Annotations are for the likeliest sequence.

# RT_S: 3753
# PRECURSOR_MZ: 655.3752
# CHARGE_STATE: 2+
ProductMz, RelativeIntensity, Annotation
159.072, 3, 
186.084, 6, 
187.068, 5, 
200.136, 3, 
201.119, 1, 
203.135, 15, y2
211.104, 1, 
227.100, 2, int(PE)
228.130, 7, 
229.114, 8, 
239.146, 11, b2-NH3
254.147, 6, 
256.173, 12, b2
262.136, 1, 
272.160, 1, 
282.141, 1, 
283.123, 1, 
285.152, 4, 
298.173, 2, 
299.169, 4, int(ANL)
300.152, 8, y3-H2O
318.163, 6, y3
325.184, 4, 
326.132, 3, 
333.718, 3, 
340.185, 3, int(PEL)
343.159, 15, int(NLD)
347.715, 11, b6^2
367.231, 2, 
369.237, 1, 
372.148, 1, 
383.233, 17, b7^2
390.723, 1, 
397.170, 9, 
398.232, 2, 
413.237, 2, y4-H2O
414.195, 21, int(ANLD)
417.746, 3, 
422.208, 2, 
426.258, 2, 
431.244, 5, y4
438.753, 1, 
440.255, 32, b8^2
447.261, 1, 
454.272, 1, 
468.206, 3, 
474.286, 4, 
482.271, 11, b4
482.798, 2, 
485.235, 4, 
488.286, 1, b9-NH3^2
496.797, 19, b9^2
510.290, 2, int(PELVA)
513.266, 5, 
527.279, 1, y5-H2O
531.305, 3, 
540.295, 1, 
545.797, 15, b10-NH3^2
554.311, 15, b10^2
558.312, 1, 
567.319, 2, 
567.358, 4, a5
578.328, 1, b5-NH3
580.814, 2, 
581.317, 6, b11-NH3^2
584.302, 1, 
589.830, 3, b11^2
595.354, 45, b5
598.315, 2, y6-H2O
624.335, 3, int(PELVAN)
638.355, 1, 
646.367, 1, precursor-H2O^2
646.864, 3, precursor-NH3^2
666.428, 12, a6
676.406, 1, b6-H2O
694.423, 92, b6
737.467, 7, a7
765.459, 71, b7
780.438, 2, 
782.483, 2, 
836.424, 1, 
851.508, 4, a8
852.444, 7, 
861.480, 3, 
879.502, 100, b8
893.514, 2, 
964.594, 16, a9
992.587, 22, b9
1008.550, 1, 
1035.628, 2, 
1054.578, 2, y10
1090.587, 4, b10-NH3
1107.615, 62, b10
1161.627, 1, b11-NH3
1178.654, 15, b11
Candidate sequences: {"VRPELVANLDAL": "near certain"}
Modified residues: none | Molecular formula: C58H100N16O18 | Theoretical neutral mass: 1308.7402 Da | Backbone bonds with an ion: 9 of 11 | Species: Pseudomonas phage | Measured neutral mass: 1308.736 Da | Order not fixed by the main ion series: V1-R2, P3-E4

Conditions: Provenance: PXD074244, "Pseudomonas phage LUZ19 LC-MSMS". Organism of origin: Pseudomonas phage LUZ19. The digesting enzyme was trypsin. The measurements were made on impact II.